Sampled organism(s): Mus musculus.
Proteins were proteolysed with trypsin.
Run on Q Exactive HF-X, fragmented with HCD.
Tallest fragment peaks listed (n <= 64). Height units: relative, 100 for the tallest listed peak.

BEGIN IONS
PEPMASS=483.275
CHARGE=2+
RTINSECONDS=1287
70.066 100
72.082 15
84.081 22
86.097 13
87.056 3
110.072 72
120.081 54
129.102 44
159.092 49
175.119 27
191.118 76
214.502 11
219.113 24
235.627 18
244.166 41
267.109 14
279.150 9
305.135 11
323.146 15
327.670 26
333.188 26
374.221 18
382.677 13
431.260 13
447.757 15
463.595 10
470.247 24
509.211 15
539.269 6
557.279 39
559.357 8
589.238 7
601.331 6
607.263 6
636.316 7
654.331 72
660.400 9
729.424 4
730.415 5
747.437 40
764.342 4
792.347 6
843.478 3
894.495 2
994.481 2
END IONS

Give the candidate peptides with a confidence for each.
{"AFSTKGNLK": "confident"}

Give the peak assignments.
a2+ at 191.118; immonium F at 120.081; y1-H2O+ at 129.102; y7+ at 747.437; b2+ at 219.113; immonium K-NH3 at 84.081; y7++ at 374.221; y8++ at 447.757; immonium L/I at 86.097; y4+ at 431.260; y6+ at 660.400; y5+ at 559.357; y7-NH3+ at 730.415; y7-H2O+ at 729.424; immonium N at 87.056; y8+ at 894.495
Likely interfering peptide: ANHEGPWPSHGTR, 3+, precursor 482.56. Ions: y1+ at 175.119; b3+ at 323.146; y3+ at 333.188; y4+ at 470.247; b5+ at 509.211; y5+ at 557.279; y6+ at 654.331; b7+ at 792.347; y9+ at 994.481